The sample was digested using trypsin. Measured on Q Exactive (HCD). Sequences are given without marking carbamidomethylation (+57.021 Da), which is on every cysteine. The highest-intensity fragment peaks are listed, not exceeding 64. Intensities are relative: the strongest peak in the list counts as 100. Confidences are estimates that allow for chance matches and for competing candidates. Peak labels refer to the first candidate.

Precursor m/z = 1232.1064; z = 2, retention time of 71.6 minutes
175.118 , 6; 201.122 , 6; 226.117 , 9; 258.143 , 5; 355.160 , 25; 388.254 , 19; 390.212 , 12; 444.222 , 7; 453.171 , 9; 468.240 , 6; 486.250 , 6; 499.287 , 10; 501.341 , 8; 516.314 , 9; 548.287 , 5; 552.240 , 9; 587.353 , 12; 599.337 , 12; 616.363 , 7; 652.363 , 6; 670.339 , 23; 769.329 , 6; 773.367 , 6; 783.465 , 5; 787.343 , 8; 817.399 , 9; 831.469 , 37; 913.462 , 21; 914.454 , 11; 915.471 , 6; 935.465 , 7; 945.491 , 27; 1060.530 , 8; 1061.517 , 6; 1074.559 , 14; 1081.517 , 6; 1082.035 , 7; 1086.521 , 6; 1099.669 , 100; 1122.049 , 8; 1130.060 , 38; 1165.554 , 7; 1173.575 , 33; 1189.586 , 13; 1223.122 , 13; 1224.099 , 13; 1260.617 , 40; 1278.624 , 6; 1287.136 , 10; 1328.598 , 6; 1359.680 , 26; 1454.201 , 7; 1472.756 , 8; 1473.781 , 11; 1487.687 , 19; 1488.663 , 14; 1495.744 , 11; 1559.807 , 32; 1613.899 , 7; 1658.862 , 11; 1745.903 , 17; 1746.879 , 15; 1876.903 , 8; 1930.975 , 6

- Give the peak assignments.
  * 388.254 = y4
* 516.314 = y5 +Q
* 587.353 = y6 +A
* 831.469 = y8 +PF
* 1074.559 = y10 +EN
* 1189.586 = y11 +D
* 1260.617 = y12 +A
* 1359.680 = y13 +V
* 1472.756 = y14 +L
* 1559.807 = y15 +S
* 1658.862 = y16 +V
* 1745.903 = y17 +S
* 1082.035 = y22++
* 1876.903 = b19
* 499.287 = y5-NH3
* 1130.060 = y23-H2O++
* 1173.575 = y24-H2O++
* 787.343 = b9-H2O
* 1086.521 = b12-H2O
* 1223.122 = precursor-H2O++
* 201.122 = internal-SL
* 444.222 = internal-PFAQ

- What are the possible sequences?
  - VSNGAGTMSVSLVADENPFAQGALK [0.99]

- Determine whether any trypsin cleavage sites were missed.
  Zero missed sites.

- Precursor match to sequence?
  m/z calculated: 1232.1128. Resulting error: -5.2 ppm.